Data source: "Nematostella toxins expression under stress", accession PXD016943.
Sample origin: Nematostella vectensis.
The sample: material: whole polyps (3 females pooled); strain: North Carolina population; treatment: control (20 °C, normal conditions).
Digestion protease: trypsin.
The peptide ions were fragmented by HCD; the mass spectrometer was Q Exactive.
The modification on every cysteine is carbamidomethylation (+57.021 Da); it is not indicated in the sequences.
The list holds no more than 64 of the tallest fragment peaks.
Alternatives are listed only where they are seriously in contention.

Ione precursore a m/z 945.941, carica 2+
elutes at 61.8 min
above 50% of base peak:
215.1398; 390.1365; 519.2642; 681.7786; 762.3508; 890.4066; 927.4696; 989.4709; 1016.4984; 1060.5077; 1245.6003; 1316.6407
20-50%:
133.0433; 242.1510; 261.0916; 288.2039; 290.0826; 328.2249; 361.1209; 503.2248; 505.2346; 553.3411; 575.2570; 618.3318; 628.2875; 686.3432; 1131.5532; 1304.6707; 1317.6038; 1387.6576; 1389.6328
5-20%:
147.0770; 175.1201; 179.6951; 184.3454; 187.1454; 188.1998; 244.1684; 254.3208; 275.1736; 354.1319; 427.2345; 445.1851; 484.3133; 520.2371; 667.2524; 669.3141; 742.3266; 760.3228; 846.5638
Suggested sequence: TLCEAANAAVQGNASEER
Confidence: near certain, 99%
Molecular formula: C74H123N25O31S; Monoisotopic mass: 1889.8538 Da; Matched intensity: 50%; Bond coverage: 11 of 17; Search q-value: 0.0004; Termini: one end was not made by the enzyme
Marked peaks:
* 175.1201 = y1
* 520.2371 = y4
* 762.3508 = y7
* 890.4066 = y8
* 989.4709 = y9
* 1060.5077 = y10
* 1131.5532 = y11
* 1245.6003 = y12
* 1316.6407 = y13
* 1387.6576 = y14
* 215.1398 = b2
* 575.2570 = b5
* 760.3228 = b7
* 628.2875 = b6-H2O
* 742.3266 = b7-H2O
* 187.1454 = a2
* 242.1510 = internal-AAV
* 290.0826 = internal-CE
* 361.1209 = internal-CEA
* 133.0433 = C(cam) immonium